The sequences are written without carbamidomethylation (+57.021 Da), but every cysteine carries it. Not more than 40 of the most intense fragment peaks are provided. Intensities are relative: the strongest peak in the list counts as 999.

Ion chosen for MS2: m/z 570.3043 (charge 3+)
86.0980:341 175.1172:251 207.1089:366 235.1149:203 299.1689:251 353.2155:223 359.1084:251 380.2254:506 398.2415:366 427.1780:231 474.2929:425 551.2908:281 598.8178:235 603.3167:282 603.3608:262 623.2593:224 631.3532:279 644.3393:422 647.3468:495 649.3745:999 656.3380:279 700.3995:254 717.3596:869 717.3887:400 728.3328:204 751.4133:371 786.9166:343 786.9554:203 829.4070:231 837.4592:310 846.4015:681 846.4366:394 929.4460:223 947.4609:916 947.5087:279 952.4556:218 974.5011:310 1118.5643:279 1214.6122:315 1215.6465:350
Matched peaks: [(175.12, "y1 +R"), (603.32, "y4 +ELW"), (717.36, "y5 +N"), (846.40, "y6 +E"), (947.46, "y7 +T"), (1214.61, "y10 +PGL"), (656.34, "y11^2+ +P"), (299.17, "b3 +QGI"), (398.24, "b4 +V"), (649.37, "b7 +PPG"), (929.45, "y7-H2O"), (598.82, "y10-H2O^2+"), (380.23, "b4-H2O"), (631.35, "b7-H2O"), (86.10, "immonium L/I")]
Putative peptide: QGIVPPGLTENELWR
Reliability: 0.99
Modifications: none | Formula: C77H121N21O23 | Monoisotopic mass: 1707.8944 Da | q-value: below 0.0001 | Observed mass: 1707.891 Da | Residues the ladder does not order: Q1-I3, P6-G7, E12-W14

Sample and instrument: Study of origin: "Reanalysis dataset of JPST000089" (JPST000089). Species sampled: Homo sapiens. The sample: strain: TIG-120; material: dermal fibroblast cells. Protease used: trypsin. Mass spectrometer used: TripleTOF 5600.